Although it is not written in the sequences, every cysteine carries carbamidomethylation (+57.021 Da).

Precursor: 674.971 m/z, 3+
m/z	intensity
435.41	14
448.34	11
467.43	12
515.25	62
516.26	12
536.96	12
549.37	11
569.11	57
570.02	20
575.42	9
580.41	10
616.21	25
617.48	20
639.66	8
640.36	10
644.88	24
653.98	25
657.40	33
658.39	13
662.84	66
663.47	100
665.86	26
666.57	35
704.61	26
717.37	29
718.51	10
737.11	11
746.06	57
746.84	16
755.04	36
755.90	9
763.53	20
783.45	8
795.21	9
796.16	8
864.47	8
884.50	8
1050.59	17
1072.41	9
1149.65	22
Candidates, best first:
1. KATDPEDWESFTTPGGER - 90%
Mods: none | Chemical formula: C87H127N23O33 | Calculated monoisotopic mass: 2021.8967 Da | Explained intensity: 38% | Cleavages seen: 5 of 17 | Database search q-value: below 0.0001 | Observed mass: 2021.891 Da | Residues the ladder does not order: K1-E9, P14-R18
Annotated peaks: 515.25 (y5), 516.26 (y5 13C), 536.96 (b9^2), 580.41 (b10^2), 616.21 (y6), 644.88 (b11-18^2), 653.98 (b11^2), 704.61 (b12^2), 717.37 (y7), 718.51 (y7 13C), 746.06 (b13-18^2), 755.04 (b13^2), 864.47 (y8), 1072.41 (b9)

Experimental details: Sample origin: Magallana gigas. Proteins were proteolysed with trypsin. Fragments were measured at unit resolution, so match them within 0.5 m/z.